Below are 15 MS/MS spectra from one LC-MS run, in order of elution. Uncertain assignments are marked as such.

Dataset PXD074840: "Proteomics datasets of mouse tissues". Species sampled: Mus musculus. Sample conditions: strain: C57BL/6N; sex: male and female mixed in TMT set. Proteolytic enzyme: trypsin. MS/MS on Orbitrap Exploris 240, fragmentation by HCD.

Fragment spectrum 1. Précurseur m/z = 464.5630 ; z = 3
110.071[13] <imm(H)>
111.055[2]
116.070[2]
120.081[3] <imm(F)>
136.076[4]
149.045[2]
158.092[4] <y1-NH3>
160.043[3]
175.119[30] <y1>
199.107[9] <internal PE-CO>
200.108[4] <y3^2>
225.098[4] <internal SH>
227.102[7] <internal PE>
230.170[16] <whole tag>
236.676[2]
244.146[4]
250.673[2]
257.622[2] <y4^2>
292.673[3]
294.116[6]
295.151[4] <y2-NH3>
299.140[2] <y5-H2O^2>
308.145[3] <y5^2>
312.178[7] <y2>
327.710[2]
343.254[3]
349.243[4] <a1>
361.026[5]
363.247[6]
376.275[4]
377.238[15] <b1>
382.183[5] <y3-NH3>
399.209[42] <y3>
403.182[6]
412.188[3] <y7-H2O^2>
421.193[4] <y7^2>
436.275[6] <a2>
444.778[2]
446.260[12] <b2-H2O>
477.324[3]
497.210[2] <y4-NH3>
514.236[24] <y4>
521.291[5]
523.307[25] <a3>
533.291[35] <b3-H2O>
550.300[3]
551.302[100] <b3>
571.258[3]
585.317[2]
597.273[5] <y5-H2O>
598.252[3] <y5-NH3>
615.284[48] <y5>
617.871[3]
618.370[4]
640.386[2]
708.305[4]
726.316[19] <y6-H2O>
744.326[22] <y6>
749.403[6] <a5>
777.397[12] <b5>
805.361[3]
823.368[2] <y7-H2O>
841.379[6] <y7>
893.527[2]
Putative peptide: (tmt)-FSSPETDSHR - 0.99
Formula: C56[13C]4H91N16[15N]O21; Mass error: -0.6 ppm; Intensity explained: 85%; Organism: Mus musculus

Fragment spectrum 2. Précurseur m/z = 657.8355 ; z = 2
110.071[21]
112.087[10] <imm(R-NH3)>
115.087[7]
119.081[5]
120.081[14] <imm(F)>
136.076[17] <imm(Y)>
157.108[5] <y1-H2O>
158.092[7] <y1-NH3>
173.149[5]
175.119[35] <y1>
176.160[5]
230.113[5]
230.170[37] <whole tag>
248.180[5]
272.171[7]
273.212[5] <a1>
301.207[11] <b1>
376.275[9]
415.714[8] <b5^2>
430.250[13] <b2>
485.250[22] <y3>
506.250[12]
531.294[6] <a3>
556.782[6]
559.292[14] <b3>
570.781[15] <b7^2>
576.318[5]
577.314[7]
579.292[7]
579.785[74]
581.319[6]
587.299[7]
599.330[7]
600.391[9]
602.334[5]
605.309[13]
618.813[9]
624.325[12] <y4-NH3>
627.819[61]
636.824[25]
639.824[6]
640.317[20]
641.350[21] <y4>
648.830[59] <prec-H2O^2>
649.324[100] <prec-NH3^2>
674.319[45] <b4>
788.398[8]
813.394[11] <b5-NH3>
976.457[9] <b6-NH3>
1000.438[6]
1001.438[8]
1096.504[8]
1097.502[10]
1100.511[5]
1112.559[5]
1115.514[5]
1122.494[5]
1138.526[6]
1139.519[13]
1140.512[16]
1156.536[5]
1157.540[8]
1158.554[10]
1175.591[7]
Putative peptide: (tmt)-AEEDRYFR - 0.99
Formula: C55[13C]4H88N15[15N]O18; Mass error: -0.2 ppm; Intensity explained: 50%; Organism: Mus musculus

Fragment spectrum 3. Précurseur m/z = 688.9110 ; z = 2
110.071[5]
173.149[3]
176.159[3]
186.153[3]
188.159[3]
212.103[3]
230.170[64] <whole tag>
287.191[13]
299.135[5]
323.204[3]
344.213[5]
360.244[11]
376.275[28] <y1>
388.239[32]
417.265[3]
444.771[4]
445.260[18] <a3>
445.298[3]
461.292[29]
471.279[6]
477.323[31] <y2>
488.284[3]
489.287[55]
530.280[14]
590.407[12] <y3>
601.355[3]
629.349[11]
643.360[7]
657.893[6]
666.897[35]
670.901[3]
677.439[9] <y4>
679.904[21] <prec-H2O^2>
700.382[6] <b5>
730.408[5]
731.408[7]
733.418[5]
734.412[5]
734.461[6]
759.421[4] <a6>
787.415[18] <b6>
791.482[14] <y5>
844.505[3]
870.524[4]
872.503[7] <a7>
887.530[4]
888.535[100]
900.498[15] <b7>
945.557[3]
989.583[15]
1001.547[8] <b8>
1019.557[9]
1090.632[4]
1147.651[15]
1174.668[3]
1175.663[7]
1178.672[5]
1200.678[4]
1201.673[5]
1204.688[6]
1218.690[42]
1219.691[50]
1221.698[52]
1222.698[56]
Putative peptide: (tmt)-AGDLNSITK(tmt) - 0.90 or (tmt)-GADLNSITK(tmt) - 0.10
Formula: C54[13C]8H107N13[15N]2O19; Mass error: -0.2 ppm; Intensity explained: 27%; Organism: Mus musculus

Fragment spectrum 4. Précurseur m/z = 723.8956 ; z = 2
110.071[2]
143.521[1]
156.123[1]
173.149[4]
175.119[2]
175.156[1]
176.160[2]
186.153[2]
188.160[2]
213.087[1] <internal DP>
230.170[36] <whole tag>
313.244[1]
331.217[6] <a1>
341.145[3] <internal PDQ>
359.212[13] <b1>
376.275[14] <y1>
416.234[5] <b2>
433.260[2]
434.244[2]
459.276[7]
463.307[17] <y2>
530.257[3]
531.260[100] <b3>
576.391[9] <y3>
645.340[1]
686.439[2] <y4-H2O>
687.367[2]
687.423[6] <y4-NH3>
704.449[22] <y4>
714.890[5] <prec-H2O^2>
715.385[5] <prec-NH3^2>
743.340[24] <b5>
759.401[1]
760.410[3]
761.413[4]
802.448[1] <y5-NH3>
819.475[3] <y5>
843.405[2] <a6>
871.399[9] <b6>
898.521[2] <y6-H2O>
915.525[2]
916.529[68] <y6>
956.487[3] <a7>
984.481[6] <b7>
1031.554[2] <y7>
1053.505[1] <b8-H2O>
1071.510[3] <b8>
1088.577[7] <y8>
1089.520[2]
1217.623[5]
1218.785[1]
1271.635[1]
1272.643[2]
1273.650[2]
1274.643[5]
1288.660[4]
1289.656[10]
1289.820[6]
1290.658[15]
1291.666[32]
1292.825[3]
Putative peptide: (tmt)-EGDPDQLSK(tmt) - 0.99
Formula: C56[13C]8H105N13[15N]2O22; Mass error: -0.1 ppm; Intensity explained: 74%; Organism: Mus musculus

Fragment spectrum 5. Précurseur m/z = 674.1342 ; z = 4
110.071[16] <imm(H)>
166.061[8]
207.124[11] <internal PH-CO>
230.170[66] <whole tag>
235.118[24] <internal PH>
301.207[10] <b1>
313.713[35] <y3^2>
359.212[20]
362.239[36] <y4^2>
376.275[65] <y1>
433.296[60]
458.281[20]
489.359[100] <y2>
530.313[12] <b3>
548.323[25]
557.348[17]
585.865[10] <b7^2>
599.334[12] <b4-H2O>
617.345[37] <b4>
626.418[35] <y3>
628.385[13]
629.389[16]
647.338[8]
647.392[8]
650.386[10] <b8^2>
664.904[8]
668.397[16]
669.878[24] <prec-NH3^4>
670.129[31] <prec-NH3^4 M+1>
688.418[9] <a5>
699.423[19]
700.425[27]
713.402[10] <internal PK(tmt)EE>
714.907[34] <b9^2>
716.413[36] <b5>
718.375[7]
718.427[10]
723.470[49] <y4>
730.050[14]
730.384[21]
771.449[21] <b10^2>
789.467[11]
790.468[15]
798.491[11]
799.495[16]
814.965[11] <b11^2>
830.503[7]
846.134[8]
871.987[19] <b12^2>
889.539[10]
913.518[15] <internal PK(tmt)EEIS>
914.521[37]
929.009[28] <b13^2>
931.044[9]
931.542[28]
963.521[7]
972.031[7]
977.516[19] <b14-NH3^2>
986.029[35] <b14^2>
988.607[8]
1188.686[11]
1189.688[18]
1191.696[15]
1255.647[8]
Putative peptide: (tmt)-ATQSVPK(tmt)EEISNNNPHLK(tmt) - 0.99
Formula: C109[13C]12H200N29[15N]3O36; Mass error: -1.5 ppm; Intensity explained: 60%; Organism: Mus musculus

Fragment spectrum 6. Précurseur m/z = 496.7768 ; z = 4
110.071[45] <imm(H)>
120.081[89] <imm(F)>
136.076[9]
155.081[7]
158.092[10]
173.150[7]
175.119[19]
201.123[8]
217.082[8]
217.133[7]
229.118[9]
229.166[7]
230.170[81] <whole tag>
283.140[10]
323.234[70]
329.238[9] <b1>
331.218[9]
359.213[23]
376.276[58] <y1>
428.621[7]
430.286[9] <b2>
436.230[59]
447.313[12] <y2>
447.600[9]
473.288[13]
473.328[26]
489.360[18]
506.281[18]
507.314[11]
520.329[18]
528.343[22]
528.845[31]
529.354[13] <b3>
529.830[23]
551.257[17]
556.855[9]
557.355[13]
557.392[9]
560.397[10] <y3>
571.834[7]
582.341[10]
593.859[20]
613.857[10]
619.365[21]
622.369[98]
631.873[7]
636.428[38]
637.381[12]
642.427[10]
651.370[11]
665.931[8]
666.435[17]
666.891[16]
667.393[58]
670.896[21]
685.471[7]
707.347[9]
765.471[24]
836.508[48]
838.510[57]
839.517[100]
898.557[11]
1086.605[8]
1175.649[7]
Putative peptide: (tmt)-VTVFAEGC(cam)HGHLAK(tmt) - 0.90
Formula: C83[13C]8H144N22[15N]2O23S; Mass error: +0.8 ppm; Intensity explained: 22%; Organism: Mus musculus

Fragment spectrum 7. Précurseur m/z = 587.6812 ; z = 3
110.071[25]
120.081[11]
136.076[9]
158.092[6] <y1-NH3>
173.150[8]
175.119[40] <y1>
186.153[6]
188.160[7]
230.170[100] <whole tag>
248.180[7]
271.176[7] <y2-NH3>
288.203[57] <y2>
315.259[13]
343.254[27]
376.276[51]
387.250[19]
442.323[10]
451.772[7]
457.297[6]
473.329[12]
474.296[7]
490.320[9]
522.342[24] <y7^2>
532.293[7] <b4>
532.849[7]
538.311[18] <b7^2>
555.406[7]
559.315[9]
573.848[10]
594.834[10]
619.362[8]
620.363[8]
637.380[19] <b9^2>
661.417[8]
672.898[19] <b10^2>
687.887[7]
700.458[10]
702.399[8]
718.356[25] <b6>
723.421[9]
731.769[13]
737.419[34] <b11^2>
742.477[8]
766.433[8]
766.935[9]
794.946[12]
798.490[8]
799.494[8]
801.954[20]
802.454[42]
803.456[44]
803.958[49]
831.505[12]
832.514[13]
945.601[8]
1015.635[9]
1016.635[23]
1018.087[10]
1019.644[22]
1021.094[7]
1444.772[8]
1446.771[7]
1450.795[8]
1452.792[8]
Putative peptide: (tmt)-GSSAADK(tmt)VVAEIR - 0.99
Formula: C70[13C]8H135N19[15N]2O24; Mass error: +1.1 ppm; Intensity explained: 34%; Organism: Mus musculus

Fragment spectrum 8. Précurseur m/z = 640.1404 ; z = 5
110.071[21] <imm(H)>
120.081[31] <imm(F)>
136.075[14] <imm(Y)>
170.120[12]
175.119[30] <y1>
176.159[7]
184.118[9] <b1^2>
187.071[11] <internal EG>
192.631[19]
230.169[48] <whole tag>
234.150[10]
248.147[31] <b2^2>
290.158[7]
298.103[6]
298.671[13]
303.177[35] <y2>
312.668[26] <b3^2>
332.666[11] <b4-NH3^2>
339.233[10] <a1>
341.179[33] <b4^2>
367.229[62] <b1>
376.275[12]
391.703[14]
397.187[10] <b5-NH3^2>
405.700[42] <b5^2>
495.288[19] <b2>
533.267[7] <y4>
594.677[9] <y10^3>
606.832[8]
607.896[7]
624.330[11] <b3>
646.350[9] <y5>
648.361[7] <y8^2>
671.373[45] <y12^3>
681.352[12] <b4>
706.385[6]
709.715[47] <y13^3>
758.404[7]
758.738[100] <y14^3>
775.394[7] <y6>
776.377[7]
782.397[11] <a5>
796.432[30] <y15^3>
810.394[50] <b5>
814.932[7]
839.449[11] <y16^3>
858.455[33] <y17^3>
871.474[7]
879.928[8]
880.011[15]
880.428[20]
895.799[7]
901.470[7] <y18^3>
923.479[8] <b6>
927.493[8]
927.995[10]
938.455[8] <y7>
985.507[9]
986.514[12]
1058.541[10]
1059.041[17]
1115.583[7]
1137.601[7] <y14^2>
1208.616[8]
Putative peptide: (tmt)-HQEGEIFDTEK(tmt)EK(tmt)YEITEQR - 0.99
Formula: C132[13C]12H225N32[15N]3O46; Mass error: -0.0 ppm; Intensity explained: 76%; Organism: Mus musculus

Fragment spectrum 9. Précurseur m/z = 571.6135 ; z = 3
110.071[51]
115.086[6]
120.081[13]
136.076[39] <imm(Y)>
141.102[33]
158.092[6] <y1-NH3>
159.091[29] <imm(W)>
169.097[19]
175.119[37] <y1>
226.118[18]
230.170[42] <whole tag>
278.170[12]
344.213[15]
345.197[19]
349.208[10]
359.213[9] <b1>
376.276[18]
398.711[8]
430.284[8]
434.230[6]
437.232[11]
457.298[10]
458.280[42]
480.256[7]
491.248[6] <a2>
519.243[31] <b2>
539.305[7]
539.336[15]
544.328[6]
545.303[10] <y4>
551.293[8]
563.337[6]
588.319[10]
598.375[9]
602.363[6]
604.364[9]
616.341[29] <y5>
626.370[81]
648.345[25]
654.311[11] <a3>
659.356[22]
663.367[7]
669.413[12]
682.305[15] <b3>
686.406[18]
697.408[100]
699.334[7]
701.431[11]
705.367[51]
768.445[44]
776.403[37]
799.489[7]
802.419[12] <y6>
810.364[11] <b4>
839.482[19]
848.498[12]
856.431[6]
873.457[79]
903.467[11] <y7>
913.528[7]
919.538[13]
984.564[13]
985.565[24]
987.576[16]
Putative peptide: (tmt)-EC(cam)YQTWAQLER - 0.99
Formula: C72[13C]4H114N19[15N]O23S; Mass error: -0.2 ppm; Intensity explained: 23%; Organism: Mus musculus

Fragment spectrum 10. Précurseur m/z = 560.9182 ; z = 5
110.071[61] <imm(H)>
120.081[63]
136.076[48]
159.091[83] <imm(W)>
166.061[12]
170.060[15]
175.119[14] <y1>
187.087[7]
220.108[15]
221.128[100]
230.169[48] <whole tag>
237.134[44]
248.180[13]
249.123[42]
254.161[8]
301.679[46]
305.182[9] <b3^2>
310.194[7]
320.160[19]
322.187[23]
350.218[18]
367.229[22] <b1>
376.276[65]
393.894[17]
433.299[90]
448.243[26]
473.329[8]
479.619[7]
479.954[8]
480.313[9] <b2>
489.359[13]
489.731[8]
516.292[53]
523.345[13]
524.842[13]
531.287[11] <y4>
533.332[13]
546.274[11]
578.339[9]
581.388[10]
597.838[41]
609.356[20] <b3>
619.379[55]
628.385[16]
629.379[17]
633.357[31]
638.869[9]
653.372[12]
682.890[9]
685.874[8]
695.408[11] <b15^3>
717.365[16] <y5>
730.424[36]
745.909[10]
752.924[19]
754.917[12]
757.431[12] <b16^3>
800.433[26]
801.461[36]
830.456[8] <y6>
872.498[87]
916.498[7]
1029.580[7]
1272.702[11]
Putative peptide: (tmt)-HIEIQVLGDK(tmt)HGNALWLNER - 0.90
Formula: C120[13C]8H204N34[15N]2O34; Mass error: -0.1 ppm; Intensity explained: 20%; Organism: Mus musculus

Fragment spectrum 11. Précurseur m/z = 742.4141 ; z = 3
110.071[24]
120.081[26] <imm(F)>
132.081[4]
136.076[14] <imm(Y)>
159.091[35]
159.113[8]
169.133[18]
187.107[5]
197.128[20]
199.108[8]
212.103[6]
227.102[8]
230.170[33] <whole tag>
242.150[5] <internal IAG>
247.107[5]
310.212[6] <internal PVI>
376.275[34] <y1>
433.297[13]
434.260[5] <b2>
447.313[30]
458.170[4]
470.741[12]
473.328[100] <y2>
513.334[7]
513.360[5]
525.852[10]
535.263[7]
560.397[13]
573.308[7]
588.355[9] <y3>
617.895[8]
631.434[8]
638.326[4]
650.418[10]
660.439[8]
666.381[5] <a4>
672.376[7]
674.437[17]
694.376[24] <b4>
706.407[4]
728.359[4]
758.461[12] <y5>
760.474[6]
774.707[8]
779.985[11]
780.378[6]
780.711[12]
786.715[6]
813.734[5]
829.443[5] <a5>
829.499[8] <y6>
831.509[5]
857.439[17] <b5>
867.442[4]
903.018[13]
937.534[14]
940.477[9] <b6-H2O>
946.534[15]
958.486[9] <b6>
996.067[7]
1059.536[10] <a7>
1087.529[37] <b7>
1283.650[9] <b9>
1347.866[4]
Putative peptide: (tmt)-FGPYYTEPVIAGLDPK(tmt) - 0.99
Formula: C101[13C]8H163N19[15N]2O28; Mass error: +0.9 ppm; Intensity explained: 46%; Organism: Mus musculus

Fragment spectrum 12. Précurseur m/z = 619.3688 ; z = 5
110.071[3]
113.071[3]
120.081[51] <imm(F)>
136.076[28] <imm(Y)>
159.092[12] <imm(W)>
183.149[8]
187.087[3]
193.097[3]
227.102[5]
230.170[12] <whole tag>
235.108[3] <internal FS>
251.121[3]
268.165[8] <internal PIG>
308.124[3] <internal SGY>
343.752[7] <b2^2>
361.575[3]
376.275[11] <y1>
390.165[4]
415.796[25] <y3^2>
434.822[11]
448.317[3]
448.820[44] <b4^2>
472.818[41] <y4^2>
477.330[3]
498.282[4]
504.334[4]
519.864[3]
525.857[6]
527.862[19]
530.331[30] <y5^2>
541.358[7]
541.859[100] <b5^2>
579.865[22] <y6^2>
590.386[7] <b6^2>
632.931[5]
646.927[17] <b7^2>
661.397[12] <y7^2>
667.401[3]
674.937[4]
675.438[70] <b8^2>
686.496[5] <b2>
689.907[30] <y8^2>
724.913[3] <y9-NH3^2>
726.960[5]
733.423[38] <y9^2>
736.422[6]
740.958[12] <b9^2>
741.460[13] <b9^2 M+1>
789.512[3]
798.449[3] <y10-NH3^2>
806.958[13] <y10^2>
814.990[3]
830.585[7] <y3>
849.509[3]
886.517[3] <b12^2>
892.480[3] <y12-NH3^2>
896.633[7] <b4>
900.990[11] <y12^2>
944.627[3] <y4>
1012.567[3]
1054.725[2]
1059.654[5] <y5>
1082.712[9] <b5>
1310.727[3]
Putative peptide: (tmt)-VK(tmt)PIWPIGMFSGYVDNPK(tmt)K(tmt) - 0.99
Formula: C136[13C]16H238N28[15N]4O33S; Mass error: +0.3 ppm; Intensity explained: 83%; Organism: Mus musculus

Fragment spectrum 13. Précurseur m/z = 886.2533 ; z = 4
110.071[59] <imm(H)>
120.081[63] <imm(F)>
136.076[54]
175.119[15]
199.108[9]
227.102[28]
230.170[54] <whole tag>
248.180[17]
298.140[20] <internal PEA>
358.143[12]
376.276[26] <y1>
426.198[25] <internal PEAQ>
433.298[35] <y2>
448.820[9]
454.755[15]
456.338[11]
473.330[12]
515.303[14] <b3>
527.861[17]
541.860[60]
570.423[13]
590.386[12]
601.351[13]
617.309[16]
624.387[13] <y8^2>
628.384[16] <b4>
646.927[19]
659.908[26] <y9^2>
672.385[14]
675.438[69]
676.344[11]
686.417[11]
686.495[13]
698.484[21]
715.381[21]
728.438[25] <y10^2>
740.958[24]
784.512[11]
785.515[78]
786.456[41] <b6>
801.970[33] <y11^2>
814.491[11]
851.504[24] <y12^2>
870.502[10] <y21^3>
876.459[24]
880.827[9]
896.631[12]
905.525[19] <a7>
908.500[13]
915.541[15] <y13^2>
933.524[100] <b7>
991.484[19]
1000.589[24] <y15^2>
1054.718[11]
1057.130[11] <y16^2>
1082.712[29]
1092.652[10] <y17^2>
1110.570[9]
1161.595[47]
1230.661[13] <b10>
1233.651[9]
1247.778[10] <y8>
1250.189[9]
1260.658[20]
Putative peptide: (tmt)-GVEITGFPEAQALGLQVFHAGTALK(tmt)DGK(tmt) - 0.99
Formula: C153[13C]12H264N37[15N]3O45; Mass error: -2.0 ppm; Intensity explained: 45%; Organism: Mus musculus

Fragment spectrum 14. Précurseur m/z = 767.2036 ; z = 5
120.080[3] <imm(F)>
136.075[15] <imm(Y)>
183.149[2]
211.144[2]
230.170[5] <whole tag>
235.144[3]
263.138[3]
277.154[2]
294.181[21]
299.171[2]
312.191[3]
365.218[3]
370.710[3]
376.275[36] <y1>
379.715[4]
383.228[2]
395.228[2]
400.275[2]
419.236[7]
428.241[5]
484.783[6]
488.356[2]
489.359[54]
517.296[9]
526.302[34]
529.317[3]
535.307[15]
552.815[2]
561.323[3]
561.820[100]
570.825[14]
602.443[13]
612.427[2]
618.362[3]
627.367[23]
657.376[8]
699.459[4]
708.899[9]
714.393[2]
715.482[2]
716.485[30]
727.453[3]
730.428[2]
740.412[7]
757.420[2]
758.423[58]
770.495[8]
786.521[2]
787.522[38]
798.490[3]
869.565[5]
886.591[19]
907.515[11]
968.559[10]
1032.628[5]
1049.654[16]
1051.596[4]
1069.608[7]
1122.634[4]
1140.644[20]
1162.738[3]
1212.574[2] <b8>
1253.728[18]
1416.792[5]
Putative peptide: (tmt)-DVQNTFYDIVAEFGPMEHTQAVDYVK(tmt)K(tmt) - 0.60 or other - 0.40

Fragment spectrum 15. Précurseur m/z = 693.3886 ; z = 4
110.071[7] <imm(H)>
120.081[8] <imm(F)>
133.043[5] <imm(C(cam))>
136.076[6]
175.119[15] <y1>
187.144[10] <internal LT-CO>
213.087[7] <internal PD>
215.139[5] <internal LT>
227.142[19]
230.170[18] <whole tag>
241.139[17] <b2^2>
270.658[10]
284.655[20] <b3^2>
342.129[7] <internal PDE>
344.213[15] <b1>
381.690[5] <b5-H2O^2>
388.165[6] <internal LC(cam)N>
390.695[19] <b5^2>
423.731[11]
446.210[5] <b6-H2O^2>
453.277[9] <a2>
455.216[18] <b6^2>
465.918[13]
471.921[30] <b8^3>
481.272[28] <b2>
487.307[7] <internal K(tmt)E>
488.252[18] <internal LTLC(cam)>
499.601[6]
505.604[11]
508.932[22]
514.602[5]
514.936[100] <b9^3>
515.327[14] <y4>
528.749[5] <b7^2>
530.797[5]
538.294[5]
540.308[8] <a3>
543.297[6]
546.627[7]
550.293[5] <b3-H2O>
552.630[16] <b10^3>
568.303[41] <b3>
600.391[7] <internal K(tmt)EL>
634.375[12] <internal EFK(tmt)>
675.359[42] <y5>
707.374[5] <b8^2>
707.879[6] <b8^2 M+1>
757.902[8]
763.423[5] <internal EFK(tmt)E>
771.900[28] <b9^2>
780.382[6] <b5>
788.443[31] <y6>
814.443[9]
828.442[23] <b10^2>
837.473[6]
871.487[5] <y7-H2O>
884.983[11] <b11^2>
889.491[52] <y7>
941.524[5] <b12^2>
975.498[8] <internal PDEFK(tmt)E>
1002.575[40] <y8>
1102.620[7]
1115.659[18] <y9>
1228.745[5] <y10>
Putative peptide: (tmt)-NHSPDEFK(tmt)ELILTLC(cam)NLIR - 0.99
Formula: C118[13C]8H206N30[15N]2O35S; Mass error: -0.0 ppm; Intensity explained: 83%; Organism: Mus musculus